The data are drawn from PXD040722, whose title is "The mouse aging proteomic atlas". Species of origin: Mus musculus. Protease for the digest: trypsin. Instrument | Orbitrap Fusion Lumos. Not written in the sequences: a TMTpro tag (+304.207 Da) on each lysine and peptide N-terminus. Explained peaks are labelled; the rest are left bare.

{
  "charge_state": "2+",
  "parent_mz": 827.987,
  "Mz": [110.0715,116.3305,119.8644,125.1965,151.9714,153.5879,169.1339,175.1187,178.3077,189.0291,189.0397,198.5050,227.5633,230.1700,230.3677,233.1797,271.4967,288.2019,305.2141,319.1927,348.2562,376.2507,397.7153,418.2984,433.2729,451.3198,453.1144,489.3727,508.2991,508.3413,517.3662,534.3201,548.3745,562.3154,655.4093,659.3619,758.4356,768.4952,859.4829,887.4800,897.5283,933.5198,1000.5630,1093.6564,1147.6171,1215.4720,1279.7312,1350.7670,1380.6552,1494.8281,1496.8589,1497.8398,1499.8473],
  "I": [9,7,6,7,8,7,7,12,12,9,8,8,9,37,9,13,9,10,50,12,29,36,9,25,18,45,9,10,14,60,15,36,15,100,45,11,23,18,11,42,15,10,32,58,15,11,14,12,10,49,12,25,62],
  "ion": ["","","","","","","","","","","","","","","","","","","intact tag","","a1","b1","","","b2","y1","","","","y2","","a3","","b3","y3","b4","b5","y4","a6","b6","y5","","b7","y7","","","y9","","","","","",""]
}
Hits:
- AGEPVELFGK | very high
PTMs: only the fixed ones | Matched intensity: 56% | Bonds covered: 9 of 9 | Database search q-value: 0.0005 | Protein match: Myosin light chain kinase, smooth muscle (Mylk, Q6PDN3) | Residues: 1273-1282 | Organism: Mus musculus | Neutral mass: 1653.959 Da | Order not shown by the fragments: none